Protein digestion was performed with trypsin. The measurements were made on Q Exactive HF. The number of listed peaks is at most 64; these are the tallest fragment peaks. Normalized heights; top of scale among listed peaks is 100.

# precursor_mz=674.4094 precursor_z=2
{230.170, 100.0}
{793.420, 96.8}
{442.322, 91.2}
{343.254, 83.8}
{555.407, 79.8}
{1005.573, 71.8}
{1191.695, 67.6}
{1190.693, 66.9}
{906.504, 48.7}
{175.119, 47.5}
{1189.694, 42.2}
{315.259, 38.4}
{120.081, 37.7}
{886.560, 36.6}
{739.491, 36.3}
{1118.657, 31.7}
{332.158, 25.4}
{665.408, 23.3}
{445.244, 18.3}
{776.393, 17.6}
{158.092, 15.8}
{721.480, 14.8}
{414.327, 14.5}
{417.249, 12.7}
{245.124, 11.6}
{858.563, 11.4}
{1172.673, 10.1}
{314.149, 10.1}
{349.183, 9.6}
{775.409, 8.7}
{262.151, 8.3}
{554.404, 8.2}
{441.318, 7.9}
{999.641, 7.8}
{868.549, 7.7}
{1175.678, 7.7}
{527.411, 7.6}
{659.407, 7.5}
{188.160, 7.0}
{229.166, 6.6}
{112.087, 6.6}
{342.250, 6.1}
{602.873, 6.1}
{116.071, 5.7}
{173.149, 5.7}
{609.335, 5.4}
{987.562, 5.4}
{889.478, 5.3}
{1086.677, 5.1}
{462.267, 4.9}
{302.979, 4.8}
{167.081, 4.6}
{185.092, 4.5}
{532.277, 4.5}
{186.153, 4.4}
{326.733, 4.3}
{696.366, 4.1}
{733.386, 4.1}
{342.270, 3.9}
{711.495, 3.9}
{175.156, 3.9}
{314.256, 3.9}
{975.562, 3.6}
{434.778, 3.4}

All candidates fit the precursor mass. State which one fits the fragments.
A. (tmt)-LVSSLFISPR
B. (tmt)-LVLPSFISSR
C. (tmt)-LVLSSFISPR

Which one? B, (tmt)-LVLPSFISSR. Count the b and y ions that match: 5 for A, 16 for B and 7 for C.

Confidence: 0.99
Explained peaks: 112.087 is imm R-NH3, 120.081 is imm F, 158.092 is y1-NH3, 167.081 is int PS-H2O, 175.119 is y1, 185.092 is int PS, 230.170 is tag ion, 245.124 is y2-NH3, 262.151 is y2, 315.259 is a1, 332.158 is y3-NH3, 343.254 is b1, 349.183 is y3, 414.327 is a2, 442.322 is b2, 445.244 is y4-NH3, 462.267 is y4, 527.411 is a3, 532.277 is int PSFIS, 555.407 is b3, 609.335 is y5, 665.408 is parent-H2O++, 696.366 is y6, 711.495 is a5, 721.480 is b5-H2O, 739.491 is b5, 775.409 is y7-H2O, 776.393 is y7-NH3, 793.420 is y7, 858.563 is a6, 868.549 is b6-H2O, 886.560 is b6, 889.478 is y8-NH3, 906.504 is y8, 987.562 is y9-H2O, 999.641 is b7, 1005.573 is y9, 1086.677 is b8